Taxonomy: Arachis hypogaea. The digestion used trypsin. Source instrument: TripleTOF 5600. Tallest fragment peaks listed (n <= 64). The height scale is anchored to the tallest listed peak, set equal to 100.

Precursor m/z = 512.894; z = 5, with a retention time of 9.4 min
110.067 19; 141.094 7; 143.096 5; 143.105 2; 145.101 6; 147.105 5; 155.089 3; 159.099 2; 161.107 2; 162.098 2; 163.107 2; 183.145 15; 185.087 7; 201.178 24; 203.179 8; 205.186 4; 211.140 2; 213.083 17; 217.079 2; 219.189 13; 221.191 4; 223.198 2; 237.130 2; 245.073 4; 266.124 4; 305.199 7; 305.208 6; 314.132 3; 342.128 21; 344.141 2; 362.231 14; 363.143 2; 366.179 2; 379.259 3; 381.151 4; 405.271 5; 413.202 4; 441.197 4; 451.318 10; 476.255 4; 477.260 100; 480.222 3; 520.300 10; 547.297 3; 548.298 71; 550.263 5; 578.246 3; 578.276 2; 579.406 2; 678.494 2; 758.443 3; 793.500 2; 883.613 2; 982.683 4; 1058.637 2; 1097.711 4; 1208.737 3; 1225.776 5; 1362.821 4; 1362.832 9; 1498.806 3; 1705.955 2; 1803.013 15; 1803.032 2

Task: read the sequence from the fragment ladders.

The 5+ precursor ion, m/z 512.894, has neutral mass 2559.434 Da.

The y-ion series, read from the C-terminus, with a start of 19.018 (water plus a proton):
y1 451.318: +432.300 = K(+304.21)
y2 883.613: +432.295 = K(+304.21)
y3 982.683: +99.070 = V
y4 1097.711: +115.028 = D
y5 1225.776: +128.065 = Q
y6 1362.832: +137.056 = H
y 1705.955: +343.123 = an unresolved gap
y 1803.013: +97.058 = P
Between the last y ion and the whole peptide (MH+): 757.43 = an unresolved gap

b ladder as read from the N-terminus, with a proton (1.007) as the base:
b1 362.231: +361.224 = G with the terminal +304.21
b2 477.260: +115.029 = D
b3 548.298: +71.038 = A
b5 758.443: +210.145 = maybe L/I + P; order not shown

These steps get as far as (itraq8)-GDA[210.145]P[343.123]HQDVK(itraq8)K(itraq8), leaving the gaps open.

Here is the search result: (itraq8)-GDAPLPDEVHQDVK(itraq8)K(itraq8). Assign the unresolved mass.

PL weighs 210.137, for the gap of 210.145.
DEV weighs 343.138, for the gap of 343.123.
Peptide mass: 2559.442 Da (calculated).

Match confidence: 99%
Peak annotations:
477.260,b2
548.298,b3
342.128,internal-PDE
1803.013,y10
362.231,b1
520.300,a3
451.318,y1
1362.832,y6
1225.776,y5
441.197,internal-PDEV
1097.711,y4
266.124,internal-HQ
982.683,y3
381.151,internal-HQD
1208.737,y5-17
480.222,internal-VHQD
758.443,b5
883.613,y2
366.179,internal-EVH
1705.955,y9